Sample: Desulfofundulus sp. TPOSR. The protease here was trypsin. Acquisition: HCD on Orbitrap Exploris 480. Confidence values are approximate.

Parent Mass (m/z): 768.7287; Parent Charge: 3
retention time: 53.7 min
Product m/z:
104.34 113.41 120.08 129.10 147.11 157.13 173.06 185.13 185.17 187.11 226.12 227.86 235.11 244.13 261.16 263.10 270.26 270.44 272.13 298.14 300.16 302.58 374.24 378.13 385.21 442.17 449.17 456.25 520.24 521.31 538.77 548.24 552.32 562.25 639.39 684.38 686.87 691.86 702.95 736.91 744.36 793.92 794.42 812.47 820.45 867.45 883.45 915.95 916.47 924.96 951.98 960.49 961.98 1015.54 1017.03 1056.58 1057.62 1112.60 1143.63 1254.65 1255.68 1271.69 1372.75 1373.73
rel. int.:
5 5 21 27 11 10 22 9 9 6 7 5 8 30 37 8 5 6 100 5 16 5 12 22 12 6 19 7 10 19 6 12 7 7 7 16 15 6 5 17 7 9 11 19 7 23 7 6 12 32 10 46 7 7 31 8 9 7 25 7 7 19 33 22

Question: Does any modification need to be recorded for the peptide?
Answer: Negative.

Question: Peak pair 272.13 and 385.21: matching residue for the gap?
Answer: Between the peaks lies a gap of 113.08, matching leucine or isoleucine (L/I), for which the residue mass is 113.08.

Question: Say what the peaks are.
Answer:
147.11: y(1) +K
261.16: y(2) +N
374.24: y(3) +I
521.31: y(4) +F
684.38: y(5) +Y
812.47: y(6) +K
1056.58: y(8) +MI
1143.63: y(9) +S
1271.69: y(10) +Q
1372.75: y(11) +T
686.87: y(11)(2+)
793.92: y(13)(2+) +DV
867.45: y(14)(2+) +F
924.96: y(15)(2+) +D
960.49: y(16)(2+) +A
1017.03: y(17)(2+) +I
173.06: b(2) +DG
272.13: b(3) +V
385.21: b(4) +I
456.25: b(5) +A
129.10: y(1)-18
1254.65: y(10)-17
915.95: y(15)-18(2+)
916.47: y(15)-17(2+)
951.98: y(16)-17(2+)
883.45: b(16)-18(2+)
244.13: a(3)
157.13: internal IA-28
185.13: internal IA
235.11: internal DF-28
263.10: internal DF
300.16: internal IAD
378.13: internal DFD
449.17: internal ADFD
552.32: internal IKYF
120.08: F immonium
794.42: y(13)(2+) 13C

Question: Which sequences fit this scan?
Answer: DGVIADFDVTQSMIKYFINK
P(correct): 99%